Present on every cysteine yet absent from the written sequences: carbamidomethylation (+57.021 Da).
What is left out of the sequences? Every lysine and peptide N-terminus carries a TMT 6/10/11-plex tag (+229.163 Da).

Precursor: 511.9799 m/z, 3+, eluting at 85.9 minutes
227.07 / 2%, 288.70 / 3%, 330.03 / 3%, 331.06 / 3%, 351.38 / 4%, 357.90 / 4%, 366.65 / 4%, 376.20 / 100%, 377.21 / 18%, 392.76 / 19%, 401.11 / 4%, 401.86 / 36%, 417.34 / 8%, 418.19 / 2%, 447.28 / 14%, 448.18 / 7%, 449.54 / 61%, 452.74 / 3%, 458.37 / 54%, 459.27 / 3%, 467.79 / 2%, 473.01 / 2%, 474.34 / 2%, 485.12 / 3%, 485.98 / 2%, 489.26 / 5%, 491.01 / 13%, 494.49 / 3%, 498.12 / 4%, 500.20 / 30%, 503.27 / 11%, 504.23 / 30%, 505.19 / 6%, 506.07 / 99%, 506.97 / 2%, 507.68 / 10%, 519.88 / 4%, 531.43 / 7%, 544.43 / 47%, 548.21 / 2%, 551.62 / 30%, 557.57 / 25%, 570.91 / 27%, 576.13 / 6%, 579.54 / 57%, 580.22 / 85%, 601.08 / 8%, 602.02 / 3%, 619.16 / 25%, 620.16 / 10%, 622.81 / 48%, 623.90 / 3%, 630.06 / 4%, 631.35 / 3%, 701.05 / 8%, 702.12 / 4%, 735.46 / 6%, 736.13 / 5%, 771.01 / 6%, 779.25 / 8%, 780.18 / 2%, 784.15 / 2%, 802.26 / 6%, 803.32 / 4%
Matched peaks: {"366.65": "y5^2", "376.20": "y1", "377.21": "y1+i", "392.76": "b6-H2O^2", "401.86": "b6^2", "417.34": "y6^2", "447.28": "y2", "449.54": "b7-H2O^2", "452.74": "y7^2", "458.37": "b7^2", "503.27": "a3", "504.23": "y3", "505.19": "y3+i", "506.07": "p-H2O^3", "544.43": "b9^2", "570.91": "b10-H2O^2", "580.22": "b10^2", "619.16": "y4", "620.16": "y4+i", "802.26": "b6"}
Best hit: TISVATLDGAK
Probability correct: 0.99
Not ruled out: none
Mods: only the fixed ones; Chemical formula: C62[13C]8H122N14[15N]2O21; Calculated monoisotopic mass: 1532.9180 Da; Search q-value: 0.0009; Order not fixed by the main ion series: T1-V4

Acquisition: Organism of origin: Mus musculus. The digesting enzyme was trypsin. Fragmentation was done with CID. The fragment scans are low resolution (about ±0.5 m/z).